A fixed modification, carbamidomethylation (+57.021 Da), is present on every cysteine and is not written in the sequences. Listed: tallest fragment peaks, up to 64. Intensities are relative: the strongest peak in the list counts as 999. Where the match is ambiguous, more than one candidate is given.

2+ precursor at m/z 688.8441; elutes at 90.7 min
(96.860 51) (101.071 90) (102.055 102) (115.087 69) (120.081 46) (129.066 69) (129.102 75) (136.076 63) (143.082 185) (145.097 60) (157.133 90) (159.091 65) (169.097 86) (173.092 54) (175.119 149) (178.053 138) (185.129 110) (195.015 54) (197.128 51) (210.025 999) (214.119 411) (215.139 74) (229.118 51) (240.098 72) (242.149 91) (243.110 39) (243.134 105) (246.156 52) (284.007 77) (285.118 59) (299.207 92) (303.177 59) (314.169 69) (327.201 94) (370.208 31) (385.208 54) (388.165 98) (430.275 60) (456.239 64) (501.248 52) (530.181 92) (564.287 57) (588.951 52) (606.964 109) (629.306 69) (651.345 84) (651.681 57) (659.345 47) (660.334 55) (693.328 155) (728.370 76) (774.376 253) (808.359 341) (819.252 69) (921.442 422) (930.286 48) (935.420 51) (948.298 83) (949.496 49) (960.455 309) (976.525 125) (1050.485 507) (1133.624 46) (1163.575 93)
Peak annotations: 175.119 y1, 246.156 y2, 303.177 y3, 564.287 y5, 693.328 y6, 808.359 y7, 921.442 y8, 1050.485 y9, 1163.575 y10, 143.082 b2, 214.119 b3, 327.201 b4, 115.087 a2, 299.207 a4, 314.169 int ALE, 385.208 int AALE, 102.055 imm. E, 120.081 imm. F
Best candidate: AAALELDENFGAR [firm]
Theoretical neutral mass: 1375.6732 Da
Intensity explained: 39%
Backbone bonds with an ion: 10 of 12
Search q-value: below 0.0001
Protein's organism: Pseudomonas aeruginosa

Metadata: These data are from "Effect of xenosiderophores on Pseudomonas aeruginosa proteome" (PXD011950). The sample is from Pseudomonas aeruginosa PAO1. Recorded for this sample: strain: PAO1; material: cell lysate; medium: iron-starvation medium. The digesting enzyme was trypsin. The mass spectrometer was Q Exactive.